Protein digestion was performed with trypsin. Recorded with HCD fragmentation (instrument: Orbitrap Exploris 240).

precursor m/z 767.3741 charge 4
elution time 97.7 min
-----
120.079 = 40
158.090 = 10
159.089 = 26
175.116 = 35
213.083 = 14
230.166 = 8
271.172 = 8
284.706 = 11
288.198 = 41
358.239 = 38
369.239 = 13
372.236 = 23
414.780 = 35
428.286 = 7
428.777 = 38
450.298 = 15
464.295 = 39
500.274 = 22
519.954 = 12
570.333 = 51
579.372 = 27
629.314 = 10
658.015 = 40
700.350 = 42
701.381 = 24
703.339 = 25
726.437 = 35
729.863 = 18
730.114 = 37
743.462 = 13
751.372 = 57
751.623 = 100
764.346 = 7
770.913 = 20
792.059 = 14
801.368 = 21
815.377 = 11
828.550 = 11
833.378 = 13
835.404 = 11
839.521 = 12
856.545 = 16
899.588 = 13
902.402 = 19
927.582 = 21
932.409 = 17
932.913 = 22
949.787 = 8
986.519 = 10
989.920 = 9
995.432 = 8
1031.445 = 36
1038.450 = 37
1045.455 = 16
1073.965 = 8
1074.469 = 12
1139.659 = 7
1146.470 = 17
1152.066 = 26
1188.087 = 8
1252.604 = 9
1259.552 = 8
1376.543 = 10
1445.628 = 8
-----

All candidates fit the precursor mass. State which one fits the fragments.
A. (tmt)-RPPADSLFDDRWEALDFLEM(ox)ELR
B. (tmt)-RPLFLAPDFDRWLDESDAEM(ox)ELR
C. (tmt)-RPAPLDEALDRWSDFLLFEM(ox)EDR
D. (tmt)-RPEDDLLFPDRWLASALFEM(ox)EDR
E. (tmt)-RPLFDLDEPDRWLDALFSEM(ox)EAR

The answer is (tmt)-RPLFLAPDFDRWLDESDAEM(ox)ELR, option B. Matched b and y ion counts: 5 for A, 17 for B, 1 for C, 1 for D and 3 for E.

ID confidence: 0.99
Identified fragments:
- y1+, 175.12
- y2+, 288.20
- y6+, 764.35
- b4+, 743.46
- b4++, 372.24
- b5+, 856.55
- b5++, 428.78
- b6+, 927.58
- b6++, 464.30
- b8+, 1139.66
- b8++, 570.33
- b10++, 701.38
- b11+++, 519.95
- b14++, 986.52
- b14+++, 658.02
- b17++, 1152.07
- b18+++, 792.06
- y1-NH3+, 158.09
- y2-NH3+, 271.17
- y4-CH4SO+, 500.27
- y5-CH4SO+, 629.31
- y6-CH4SO+, 700.35
- y7-CH4SO+, 815.38
- y8-CH4SO+, 902.40
- y9-CH4SO+, 1031.45
- y10-CH4SO+, 1146.47
- y11-CH4SO+, 1259.55
- y12-CH4SO+, 1445.63
- b3-NH3+, 579.37
- b4-NH3+, 726.44
- b5-NH3+, 839.52
- b11-NH3++, 770.91
- a5+, 828.55
- a6+, 899.59
- precursor-CH4SO++++, 751.37
- internal PD, 213.08
- F immonium, 120.08
- W immonium, 159.09
- intact tag, 230.17
- precursor-CH4SO++++ isotope, 751.62